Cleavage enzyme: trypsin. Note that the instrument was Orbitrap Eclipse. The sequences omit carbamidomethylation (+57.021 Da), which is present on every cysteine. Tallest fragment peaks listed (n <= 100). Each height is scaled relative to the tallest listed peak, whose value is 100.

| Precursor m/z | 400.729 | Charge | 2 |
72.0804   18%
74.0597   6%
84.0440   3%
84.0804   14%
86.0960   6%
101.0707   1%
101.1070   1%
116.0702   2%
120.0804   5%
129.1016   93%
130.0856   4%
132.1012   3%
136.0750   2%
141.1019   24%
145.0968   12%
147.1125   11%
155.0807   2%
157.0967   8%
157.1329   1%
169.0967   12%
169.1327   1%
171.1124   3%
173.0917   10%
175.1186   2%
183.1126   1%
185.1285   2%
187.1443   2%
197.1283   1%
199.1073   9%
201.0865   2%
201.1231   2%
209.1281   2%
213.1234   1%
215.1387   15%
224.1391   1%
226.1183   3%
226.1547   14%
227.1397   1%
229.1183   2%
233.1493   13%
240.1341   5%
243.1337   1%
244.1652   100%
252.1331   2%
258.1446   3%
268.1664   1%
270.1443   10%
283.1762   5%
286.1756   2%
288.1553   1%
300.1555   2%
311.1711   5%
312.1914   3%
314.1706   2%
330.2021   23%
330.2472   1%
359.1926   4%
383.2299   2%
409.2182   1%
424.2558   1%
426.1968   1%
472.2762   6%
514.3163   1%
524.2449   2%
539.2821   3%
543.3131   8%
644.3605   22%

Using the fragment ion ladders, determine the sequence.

The precursor is at m/z 400.729, its charge is 2+, and its neutral mass is 799.443 Da.

y ladder, read from the C-terminal end, beginning with water plus a proton (19.018):
y1 147.1125: +128.0947 = K
y2 244.1652: +97.0527 = P
y3 359.1926: +115.0274 = D
y4 472.2762: +113.0836 = L/I
y5 543.3131: +71.0369 = A
y6 644.3605: +101.0474 = T
Difference between MH+ and the last y ion: 156.09 = a gap that fits R, or G + V (order open)

Stepping through the b ions from the N-terminus, beginning from a proton (1.007):
b(n) 157.0967: +156.0894 = a gap that fits R, or G + V (order open)
b(n) 258.1446: +101.0479 = T

These singly charged ions give only part of the sequence: <gap 156.0894>TALDPK. Any L could be I.

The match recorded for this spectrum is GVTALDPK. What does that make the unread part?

156.0894 = GV (calculated 156.090)
Total: 799.444 Da calculated, 799.443 Da from the precursor.

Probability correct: 99%
Fragment assignments:
y_2: 244.1652
a_2: 129.1016
y_6: 644.3605
imm. V: 72.0804
y_2-H2O: 226.1547
imm. K-NH3: 84.0804
internal TA-CO: 145.0968
y_1: 147.1125
internal TA: 173.0917
b_2: 157.0967
y_5: 543.3131
y_4: 472.2762
imm. L/I: 86.0960
imm. T: 74.0597
b_3-H2O: 240.1341
b_4-H2O: 311.1711
y_3: 359.1926
y_1-NH3: 130.0856
b_6-H2O: 539.2821
b_3: 258.1446
y_6-NH3(2+): 314.1706
internal TAL: 286.1756
internal ALD: 300.1555
internal VT: 201.1231
internal TA-H2O: 155.0807
internal LD: 229.1183
internal AL: 185.1285
b_5-H2O: 424.2558
imm. K: 101.1070
y_2-NH3: 227.1397
internal TAL-H2O: 268.1664
internal VT-H2O: 183.1126
internal AL-CO: 157.1329